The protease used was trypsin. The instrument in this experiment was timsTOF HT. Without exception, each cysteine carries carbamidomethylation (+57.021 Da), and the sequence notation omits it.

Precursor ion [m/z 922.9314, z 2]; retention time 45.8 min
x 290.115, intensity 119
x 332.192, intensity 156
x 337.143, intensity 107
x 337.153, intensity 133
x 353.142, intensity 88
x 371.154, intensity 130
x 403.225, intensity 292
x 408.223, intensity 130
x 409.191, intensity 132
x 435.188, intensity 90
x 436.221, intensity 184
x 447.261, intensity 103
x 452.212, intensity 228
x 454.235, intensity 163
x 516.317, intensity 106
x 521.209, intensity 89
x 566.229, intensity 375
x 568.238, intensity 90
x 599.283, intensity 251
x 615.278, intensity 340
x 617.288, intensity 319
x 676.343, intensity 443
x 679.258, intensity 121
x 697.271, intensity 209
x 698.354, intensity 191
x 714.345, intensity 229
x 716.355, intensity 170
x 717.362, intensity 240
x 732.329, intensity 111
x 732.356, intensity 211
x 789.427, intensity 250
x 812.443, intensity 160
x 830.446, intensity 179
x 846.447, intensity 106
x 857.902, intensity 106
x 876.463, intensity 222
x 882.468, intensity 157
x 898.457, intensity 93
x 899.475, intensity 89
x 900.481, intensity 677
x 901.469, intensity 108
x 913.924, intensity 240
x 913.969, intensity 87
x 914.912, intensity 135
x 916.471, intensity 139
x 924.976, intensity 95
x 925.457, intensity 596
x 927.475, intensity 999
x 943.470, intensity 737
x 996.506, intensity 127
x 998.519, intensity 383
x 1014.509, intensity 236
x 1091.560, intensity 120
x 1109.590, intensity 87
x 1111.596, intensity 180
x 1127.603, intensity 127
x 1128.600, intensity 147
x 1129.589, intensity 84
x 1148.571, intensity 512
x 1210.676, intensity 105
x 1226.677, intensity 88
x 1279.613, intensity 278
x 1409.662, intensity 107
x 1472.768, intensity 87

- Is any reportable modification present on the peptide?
  The answer is no.

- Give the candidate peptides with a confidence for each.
  - MTGFEMGSQSICLANAK - confident

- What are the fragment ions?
  y(3) 332.19, y(4) 403.23, y(5) 516.32, y(6) 676.34, y(7) 789.43, y(8) 876.46, y(10) 1091.56, y(11) 1148.57, y(12) 1279.61, b(3) 290.12, b(5) 566.23, b(6) 697.27, b(6)-H2O 679.26, parent-H2O 2+ 913.92, TGFE internal 435.19

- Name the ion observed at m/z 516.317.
  Peak m/z 516.317 -> y(5): the last 5 residues (LANAK), charge 1+.

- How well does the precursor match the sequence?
  The computed m/z is 922.9206; the error is therefore +11.7 ppm.